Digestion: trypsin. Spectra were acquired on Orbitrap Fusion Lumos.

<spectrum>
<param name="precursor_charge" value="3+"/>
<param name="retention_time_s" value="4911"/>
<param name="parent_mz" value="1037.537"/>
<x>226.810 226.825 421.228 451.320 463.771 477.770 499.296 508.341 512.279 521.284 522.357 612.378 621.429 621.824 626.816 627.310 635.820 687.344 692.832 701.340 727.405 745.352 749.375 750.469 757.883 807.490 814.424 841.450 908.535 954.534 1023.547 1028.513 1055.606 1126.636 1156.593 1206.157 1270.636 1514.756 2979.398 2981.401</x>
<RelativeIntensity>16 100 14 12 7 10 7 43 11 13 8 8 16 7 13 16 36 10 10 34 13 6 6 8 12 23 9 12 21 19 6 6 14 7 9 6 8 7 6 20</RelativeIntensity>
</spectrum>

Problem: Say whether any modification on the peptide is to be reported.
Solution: Yes, a TMTpro tag on the N-terminus, deamidation on N8 and a TMTpro tag on K24.

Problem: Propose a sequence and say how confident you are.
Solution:
* [+304.2071]-GHLDNISN[+0.9840]NMLLGADNAFTGEIGK[+304.2071]	very likely
* [+304.2071]-GHLDNISNN[+0.9840]MLLGADNAFTGEIGK[+304.2071]	long shot

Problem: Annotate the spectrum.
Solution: b5^2+ (421.228) | y1 (451.320) | b6^2+ (477.770) | b2 (499.296) | y2 (508.341) | b7-H2O^2+ (512.279) | b7^2+ (521.284) | b3 (612.378) | y3 (621.429) | b9-H2O^2+ (626.816) | b9-NH3^2+ (627.310) | b9^2+ (635.820) | b10-NH3^2+ (692.832) | b10^2+ (701.340) | b4 (727.405) | b11-NH3^2+ (749.375) | y4 (750.469) | b11^2+ (757.883) | y5 (807.490) | b12^2+ (814.424) | b5 (841.450) | y6 (908.535) | b6 (954.534) | b7-H2O (1023.547) | b17^2+ (1028.513) | y7 (1055.606) | y8 (1126.636) | b8 (1156.593) | b9 (1270.636) | b11 (1514.756)

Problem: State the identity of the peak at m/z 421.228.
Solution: m/z 421.228: b5^2+, the first 5 residues (GHLDN), charge 2+.